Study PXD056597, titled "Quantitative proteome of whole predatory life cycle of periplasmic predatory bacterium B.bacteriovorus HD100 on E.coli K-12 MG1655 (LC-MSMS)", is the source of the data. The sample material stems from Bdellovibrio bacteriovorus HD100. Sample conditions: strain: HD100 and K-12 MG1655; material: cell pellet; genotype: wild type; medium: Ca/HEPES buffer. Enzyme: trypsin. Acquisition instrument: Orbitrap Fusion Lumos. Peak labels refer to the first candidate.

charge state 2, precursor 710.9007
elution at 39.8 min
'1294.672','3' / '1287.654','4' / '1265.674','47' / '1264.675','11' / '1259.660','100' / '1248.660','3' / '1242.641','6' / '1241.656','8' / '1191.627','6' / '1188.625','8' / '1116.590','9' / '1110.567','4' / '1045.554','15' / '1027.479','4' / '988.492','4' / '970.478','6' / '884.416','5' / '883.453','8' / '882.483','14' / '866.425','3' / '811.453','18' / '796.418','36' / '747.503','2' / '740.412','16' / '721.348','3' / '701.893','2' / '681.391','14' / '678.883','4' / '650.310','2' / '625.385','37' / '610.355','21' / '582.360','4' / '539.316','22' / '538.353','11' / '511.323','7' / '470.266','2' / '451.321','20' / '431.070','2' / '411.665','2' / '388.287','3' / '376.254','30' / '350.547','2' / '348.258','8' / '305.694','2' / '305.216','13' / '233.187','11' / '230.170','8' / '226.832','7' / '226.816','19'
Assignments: intact tag 305.216, a1 348.258, b1 376.254, y1 451.321, a2 511.323, y2 538.353, b2 539.316, precursor-H2O++ 701.893, b5-NH3 866.425, y5 882.483, b5 883.453, b6 970.478, y6 1045.554
Candidate sequences:
  (+304.21)-AYETNSK(+304.21) [strong]
PTMs: a TMTpro tag on the N-terminus and a TMTpro tag on K7
Precursor mass error: +1.0 ppm
Matched intensity: 26%
Backbone bonds with an ion: 4 of 6
From protein: Flagellar basal-body rod protein FlgG (flgG, A0A150WSH9)
Neutral mass: 1419.787 Da